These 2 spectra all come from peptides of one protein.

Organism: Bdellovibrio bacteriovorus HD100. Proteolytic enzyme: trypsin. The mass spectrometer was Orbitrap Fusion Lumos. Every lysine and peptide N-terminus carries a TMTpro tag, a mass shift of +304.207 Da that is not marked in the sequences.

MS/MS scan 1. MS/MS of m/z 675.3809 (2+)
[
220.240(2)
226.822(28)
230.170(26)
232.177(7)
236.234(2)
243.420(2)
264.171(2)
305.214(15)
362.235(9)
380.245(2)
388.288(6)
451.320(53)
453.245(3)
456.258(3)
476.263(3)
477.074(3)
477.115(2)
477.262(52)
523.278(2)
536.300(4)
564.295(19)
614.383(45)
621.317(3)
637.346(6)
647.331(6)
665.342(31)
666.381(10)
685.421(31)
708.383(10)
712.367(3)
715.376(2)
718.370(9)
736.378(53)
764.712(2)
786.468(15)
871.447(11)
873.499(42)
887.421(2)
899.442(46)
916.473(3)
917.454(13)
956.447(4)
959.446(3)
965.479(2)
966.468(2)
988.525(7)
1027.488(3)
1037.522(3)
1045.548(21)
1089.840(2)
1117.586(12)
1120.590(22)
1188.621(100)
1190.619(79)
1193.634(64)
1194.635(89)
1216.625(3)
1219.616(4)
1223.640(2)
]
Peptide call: GDSTAYK
Confidence: 99%
Assigned peaks:
305.214: tag ion
362.235: b1
451.320: y1
477.262: b2
536.300: a3
564.295: b3
614.383: y2
637.346: a4
647.331: b4-H2O
665.342: b4
666.381: parent-H2O(2+)
685.421: y3
708.383: a5
718.370: b5-H2O
736.378: b5
786.468: y4
871.447: a6
873.499: y5
899.442: b6
988.525: y6

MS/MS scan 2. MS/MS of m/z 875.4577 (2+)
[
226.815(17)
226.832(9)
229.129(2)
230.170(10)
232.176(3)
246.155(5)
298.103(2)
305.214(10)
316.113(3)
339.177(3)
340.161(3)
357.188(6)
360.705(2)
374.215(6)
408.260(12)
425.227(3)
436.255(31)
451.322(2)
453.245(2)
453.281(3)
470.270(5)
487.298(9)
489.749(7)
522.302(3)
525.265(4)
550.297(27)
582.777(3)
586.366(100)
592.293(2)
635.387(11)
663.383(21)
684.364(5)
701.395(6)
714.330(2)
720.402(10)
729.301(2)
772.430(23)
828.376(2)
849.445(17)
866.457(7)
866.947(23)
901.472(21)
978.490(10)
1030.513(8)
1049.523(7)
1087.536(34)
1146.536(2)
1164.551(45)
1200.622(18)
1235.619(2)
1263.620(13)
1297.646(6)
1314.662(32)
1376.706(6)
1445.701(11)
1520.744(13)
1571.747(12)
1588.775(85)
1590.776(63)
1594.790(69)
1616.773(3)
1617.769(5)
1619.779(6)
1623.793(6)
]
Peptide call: MNLGEEADVLQAR
Confidence: 99%
Assigned peaks:
229.129: y2-NH3
246.155: y2
298.103: int GEE-H2O
305.214: tag ion
316.113: int GEE
357.188: y3-NH3
374.215: y3
408.260: a1
436.255: b1
470.270: y4-NH3
487.298: y4
522.302: a2
550.297: b2
586.366: y5
635.387: a3
663.383: b3
684.364: y6-NH3
701.395: y6
720.402: b4
772.430: y7
849.445: b5
866.457: parent-H2O(2+)
866.947: parent-NH3(2+)
901.472: y8
978.490: b6
1030.513: y9
1049.523: b7
1087.536: y10
1146.536: b8-H2O
1164.551: b8
1200.622: y11
1235.619: a9
1263.620: b9
1297.646: y12-NH3
1314.662: y12
1376.706: b10

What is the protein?
Putative outer membrane protein (Bd3059, Q6MIT9).

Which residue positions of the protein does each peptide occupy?
GDSTAYK (68-74), MNLGEEADVLQAR (251-263).

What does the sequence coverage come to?
covered=20; length=509 residues; coverage=4%